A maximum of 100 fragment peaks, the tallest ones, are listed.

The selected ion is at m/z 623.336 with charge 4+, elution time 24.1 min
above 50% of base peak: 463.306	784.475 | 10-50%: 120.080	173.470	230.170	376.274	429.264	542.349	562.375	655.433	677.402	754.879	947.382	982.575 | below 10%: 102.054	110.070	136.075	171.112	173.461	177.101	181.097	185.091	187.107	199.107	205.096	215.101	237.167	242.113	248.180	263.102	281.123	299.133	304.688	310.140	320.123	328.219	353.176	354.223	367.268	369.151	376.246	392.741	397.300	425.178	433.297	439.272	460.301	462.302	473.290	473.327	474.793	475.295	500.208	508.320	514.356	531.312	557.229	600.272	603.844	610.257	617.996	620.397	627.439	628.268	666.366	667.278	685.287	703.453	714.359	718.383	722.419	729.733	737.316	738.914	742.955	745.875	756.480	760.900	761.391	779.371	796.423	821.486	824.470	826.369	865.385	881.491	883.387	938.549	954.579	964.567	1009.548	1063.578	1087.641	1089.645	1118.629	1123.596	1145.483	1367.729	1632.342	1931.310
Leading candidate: (+229.16)-AQLLEPTPGSGSGGGAGFDVSK(+229.16)
Probability: 99%
Next best: none in contention
Formula: C103[13C]8H178N26[15N]2O36
Calculated monoisotopic mass: 2489.3168 Da
Intensity explained: 71%
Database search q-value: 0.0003
Protein: Putative GTP-binding protein (CTHT_0028660, G0S7S6)
Taxon: Chaetomium thermophilum
Residues whose order the peaks leave open: A1-Q2, P6-T7, P8-S12, G15-A16
Peak annotations: b5 at 784.475, y2 at 463.306, b7 at 982.575, y1 at 376.274, y4 at 677.402, b3 at 542.349, y3 at 562.375, b4 at 655.433, imm(F) at 120.080, y15(2+) at 754.879, whole tag at 230.170, b2 at 429.264, y6 at 881.491, int PT at 199.107, int VS at 187.107, int PT-CO at 171.112, a5 at 756.480, int GF-CO at 177.101, a7 at 954.579, int GFD at 320.123, a3 at 514.356, y15-H2O(2+) at 745.875, b7-H2O at 964.567, y5 at 824.470, int GF at 205.096, int FD at 263.102, a4 at 627.439, y10 at 1123.596, int PGSG at 299.133, int PT-H2O at 181.097, int PGS at 242.113, b12 at 1367.729, imm(E) at 102.054, int DV at 215.101, b9-H2O at 1118.629, y8 at 1009.548

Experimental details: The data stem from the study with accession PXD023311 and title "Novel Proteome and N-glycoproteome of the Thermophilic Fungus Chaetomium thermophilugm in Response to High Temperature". The sample was obtained from Thermochaetoides thermophila. The peptides come from proteins digested with trypsin. Data were collected with HCD fragmentation on Q Exactive Plus.